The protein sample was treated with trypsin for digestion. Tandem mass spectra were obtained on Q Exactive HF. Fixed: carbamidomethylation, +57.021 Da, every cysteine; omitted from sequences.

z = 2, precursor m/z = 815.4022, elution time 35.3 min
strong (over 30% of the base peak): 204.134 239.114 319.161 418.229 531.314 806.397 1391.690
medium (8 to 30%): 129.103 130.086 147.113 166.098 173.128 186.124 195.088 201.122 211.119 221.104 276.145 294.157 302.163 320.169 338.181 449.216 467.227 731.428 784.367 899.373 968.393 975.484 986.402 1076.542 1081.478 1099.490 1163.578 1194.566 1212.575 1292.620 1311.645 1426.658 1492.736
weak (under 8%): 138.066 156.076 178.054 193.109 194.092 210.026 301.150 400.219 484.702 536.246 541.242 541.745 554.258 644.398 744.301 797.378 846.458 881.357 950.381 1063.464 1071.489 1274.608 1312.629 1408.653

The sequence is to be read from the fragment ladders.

Precursor m/z 815.4022 at 2+ works out to 1628.790 Da neutral mass.

y ladder, read from the C-terminal end, beginning with water plus a proton (19.018):
y1 147.113: +128.095 = K
y2 204.134: +57.021 = G
y3 319.161: +115.027 = D
y4 418.229: +99.068 = V
y5 531.314: +113.085 = L/I
y6 644.398: +113.084 = L/I
y7 731.428: +87.030 = S
y8 846.458: +115.030 = D
y10 1076.542: +230.084 = tentatively E + T, order unknown
y11 1163.578: +87.036 = S
y12 1292.620: +129.042 = E
y13 1391.690: +99.070 = V
y14 1492.736: +101.046 = T
Gap between the last y ion and the whole peptide (MH+): 137.06 = H

Reading from the N-terminal end, the b series starts at a proton (1.007):
b2 239.114: +238.107 = tentatively H + T, order unknown
b3 338.181: +99.067 = V
b4 467.227: +129.046 = E
b5 554.258: +87.031 = S
b? 899.373: +345.115 = a gap of unknown composition
b? 986.402: +87.029 = S
b? 1099.490: +113.088 = L/I
b? 1212.575: +113.085 = L/I
b? 1311.645: +99.070 = V
b? 1426.658: +115.013 = D
From the final b ion to the full peptide (MH+, water subtracted): 185.13 = tentatively G + K, order unknown

Partial sequence: HTVES[230.084]DSLLVDGK. Mass does not tell L from I, so L stands for either.

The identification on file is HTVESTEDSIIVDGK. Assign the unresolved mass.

Gap 230.084 -> TE (230.090)
Its calculated mass is 1628.789 Da, and the precursor gives 1628.790.

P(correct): 99%
Fragment assignments:
147.113,y1
204.134,y2
319.161,y3
418.229,y4
531.314,y5
644.398,y6
731.428,y7
846.458,y8
1076.542,y10
1163.578,y11
1292.620,y12
1391.690,y13
1492.736,y14
239.114,b2
338.181,b3
467.227,b4
554.258,b5
899.373,b8
986.402,b9
1099.490,b10
1212.575,b11
1311.645,b12
1426.658,b13
129.103,y1-H2O
130.086,y1-NH3
186.124,y2-H2O
301.150,y3-H2O
400.219,y4-H2O
1274.608,y12-H2O
221.104,b2-H2O
320.169,b3-H2O
449.216,b4-H2O
536.246,b5-H2O
881.357,b8-H2O
968.393,b9-H2O
484.702,b9-H2O^2+
1081.478,b10-H2O
541.242,b10-H2O^2+
1194.566,b11-H2O
1408.653,b13-H2O
211.119,a2
1071.489,a10
806.397,precursor-H2O^2+
173.128,internal TV-CO
201.122,internal TV
541.745,b10-H2O^2+ isotope